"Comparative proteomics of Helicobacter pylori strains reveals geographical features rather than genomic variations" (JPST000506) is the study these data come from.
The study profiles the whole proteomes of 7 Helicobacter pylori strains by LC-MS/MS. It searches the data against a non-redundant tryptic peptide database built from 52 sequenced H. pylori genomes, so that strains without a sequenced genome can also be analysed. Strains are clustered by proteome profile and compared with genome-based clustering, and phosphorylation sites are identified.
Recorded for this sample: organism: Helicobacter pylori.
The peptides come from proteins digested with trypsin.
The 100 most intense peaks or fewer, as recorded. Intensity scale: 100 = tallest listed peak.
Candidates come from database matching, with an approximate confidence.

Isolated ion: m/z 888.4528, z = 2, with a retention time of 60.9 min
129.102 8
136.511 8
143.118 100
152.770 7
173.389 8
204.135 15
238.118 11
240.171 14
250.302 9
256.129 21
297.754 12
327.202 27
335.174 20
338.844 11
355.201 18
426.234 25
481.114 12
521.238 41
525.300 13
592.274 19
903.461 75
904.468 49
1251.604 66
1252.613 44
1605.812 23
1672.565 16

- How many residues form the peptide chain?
  Residues: 17.

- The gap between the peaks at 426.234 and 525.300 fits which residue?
  The gap is 99.066, which matches valine (V), residue mass 99.068.

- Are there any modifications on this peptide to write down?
  Yes, namely carbamidomethylation on the N-terminus.

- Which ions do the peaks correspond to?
  * 204.14 = y2
* 335.17 = y3
* 521.24 = y5
* 592.27 = y6
* 903.46 = y9
* 1251.60 = y12
* 1605.81 = y16
* 355.20 = b3
* 426.23 = b4
* 525.30 = b5
* 129.10 = y1-H2O
* 143.12 = a1
* 240.17 = a2
* 327.20 = a3
* 238.12 = int. PSA-H2O
* 256.13 = int. PSA
* 904.47 = y9 isotope
* 1252.61 = y12 isotope

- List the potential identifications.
  [+57.0215]-IPSAVGYQPTLAGEMGK (90%)

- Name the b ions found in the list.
  b3, b4 and b5.

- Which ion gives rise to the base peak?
  What appears at m/z 143.118 is a1, namely the first residue (I), charge 1+, minus CO.

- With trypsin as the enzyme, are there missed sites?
  Count: 0.